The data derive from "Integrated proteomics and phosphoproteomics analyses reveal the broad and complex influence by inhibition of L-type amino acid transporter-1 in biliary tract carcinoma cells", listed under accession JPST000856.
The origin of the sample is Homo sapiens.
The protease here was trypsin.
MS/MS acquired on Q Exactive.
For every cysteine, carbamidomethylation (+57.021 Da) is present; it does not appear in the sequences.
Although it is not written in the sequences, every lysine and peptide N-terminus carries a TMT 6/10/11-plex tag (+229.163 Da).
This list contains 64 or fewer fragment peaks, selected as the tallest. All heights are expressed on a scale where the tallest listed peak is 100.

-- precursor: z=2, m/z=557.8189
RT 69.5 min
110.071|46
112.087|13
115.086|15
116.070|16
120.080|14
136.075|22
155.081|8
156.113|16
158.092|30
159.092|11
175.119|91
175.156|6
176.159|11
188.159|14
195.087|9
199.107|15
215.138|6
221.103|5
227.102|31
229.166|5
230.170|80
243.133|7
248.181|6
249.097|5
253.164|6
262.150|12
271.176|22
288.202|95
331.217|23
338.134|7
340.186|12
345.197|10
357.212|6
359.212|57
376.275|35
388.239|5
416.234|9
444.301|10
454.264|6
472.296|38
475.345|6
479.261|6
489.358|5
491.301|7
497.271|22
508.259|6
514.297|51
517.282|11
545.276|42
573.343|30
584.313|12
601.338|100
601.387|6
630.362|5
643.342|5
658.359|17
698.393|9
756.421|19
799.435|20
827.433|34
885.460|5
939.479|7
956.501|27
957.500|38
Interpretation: ELEPELR
Reliability: 0.99
Chemical formula: C46[13C]4H84N11[15N]O16 | Theoretical neutral mass: 1113.6233 Da | Precursor error: -0.0 ppm | Intensity explained: 62% | Cleavages seen: 6 of 6 | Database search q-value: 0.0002 | Protein's organism: Homo sapiens
Fragment assignments:
110.071|46 <?>
112.087|13 <immonium R-NH3>
115.086|15 <?>
116.070|16 <?>
120.080|14 <?>
136.075|22 <?>
155.081|8 <?>
156.113|16 <?>
158.092|30 <y1-NH3>
159.092|11 <?>
175.119|91 <y1>
175.156|6 <?>
176.159|11 <?>
188.159|14 <?>
195.087|9 <?>
199.107|15 <int EP-CO>
215.138|6 <int LE-CO>
221.103|5 <?>
227.102|31 <int EP>
229.166|5 <?>
230.170|80 <cleaved tag>
243.133|7 <int LE>
248.181|6 <?>
249.097|5 <?>
253.164|6 <?>
262.150|12 <?>
271.176|22 <y2-NH3>
288.202|95 <y2>
331.217|23 <a1>
338.134|7 <?>
340.186|12 <int LEP>
345.197|10 <?>
357.212|6 <?>
359.212|57 <b1>
376.275|35 <?>
388.239|5 <?>
416.234|9 <?>
444.301|10 <a2>
454.264|6 <?>
472.296|38 <b2>
475.345|6 <?>
479.261|6 <?>
489.358|5 <?>
491.301|7 <?>
497.271|22 <y4-NH3>
508.259|6 <?>
514.297|51 <y4>
517.282|11 <?>
545.276|42 <?>
573.343|30 <a3>
584.313|12 <?>
601.338|100 <b3>
601.387|6 <?>
630.362|5 <?>
643.342|5 <y5>
658.359|17 <?>
698.393|9 <b4>
756.421|19 <y6>
799.435|20 <a5>
827.433|34 <b5>
885.460|5 <?>
939.479|7 <?>
956.501|27 <?>
957.500|38 <?>